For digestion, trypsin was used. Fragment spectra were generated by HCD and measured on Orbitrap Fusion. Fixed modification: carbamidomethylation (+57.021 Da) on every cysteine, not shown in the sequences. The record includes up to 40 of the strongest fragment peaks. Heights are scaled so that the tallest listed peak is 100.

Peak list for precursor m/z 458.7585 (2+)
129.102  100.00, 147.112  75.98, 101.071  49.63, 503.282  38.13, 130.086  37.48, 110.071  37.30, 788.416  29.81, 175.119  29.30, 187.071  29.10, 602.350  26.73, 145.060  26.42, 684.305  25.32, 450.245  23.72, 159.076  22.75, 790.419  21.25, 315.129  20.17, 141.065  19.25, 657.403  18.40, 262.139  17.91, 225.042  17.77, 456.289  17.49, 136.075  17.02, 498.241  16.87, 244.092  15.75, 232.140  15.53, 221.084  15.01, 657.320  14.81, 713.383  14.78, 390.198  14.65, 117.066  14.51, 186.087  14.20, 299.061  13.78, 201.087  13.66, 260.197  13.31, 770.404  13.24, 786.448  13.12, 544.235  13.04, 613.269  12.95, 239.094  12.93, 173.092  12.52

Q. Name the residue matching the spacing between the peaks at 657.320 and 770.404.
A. Here the gap is 113.084, a match for leucine or isoleucine (L/I) with its residue mass of 113.084.

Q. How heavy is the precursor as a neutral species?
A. 915.502 Da; that is (m/z − 1.00728) times 2.

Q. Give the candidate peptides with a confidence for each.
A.
1. KGNEDLLK: near certain

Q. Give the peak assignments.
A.
ion	m/z
y1	147.112
y2	260.197
y7	788.416
b5	544.235
b6	657.320
b7	770.404
y1-H2O	129.102
y1-NH3	130.086
y6-H2O	713.383
precursor-NH3^2	450.245